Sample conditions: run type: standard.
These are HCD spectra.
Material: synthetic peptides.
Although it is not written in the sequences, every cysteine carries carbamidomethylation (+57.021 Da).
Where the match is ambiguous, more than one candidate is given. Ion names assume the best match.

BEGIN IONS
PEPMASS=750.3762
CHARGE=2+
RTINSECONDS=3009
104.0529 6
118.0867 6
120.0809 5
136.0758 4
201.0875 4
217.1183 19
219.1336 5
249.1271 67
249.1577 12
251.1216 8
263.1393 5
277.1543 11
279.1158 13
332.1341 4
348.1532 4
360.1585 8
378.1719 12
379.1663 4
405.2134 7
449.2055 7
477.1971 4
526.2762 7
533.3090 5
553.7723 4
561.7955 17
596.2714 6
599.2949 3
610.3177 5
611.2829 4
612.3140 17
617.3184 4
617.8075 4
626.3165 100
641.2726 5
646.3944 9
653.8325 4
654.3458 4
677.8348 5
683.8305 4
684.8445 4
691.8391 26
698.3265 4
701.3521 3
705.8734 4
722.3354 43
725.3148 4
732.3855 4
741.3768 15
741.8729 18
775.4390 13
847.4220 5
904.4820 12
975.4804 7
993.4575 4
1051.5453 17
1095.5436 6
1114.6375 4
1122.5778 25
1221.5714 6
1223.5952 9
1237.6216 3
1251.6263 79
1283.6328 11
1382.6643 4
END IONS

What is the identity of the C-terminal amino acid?
V, valine.

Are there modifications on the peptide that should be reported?
No modification to report.

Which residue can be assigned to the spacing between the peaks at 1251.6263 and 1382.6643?
The gap is 131.0380, which matches methionine (M), residue mass 131.0405.

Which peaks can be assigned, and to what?
104.0529 Imm-M
118.0867 y1
120.0809 Imm-F
136.0758 Imm-Y
201.0875 AE internal
249.1271 y2
249.1577 a2
277.1543 b2
348.1532 EFA internal
360.1585 y3-H2O
378.1719 y3
405.2134 b3
449.2055 y4
477.1971 EEFA internal
526.2762 b8^2
533.3090 b4
561.7955 b9^2
596.2714 y5
612.3140 y10^2
617.3184 b10-H2O^2
617.8075 b10-NH3^2
626.3165 b10^2
646.3944 b5
691.8391 b11^2
725.3148 y6
741.3768 prec-H2O^2
741.8729 prec-NH3^2
775.4390 b6
904.4820 b7
1051.5453 b8
1095.5436 y9
1122.5778 b9
1223.5952 y10
1251.6263 b10
1382.6643 b11

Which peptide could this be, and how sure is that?
YLQKIEEFAEMV (confidence 99%)

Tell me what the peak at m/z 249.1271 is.
Peak m/z 249.1271 -> y2: the last 2 residues (MV), charge 1+.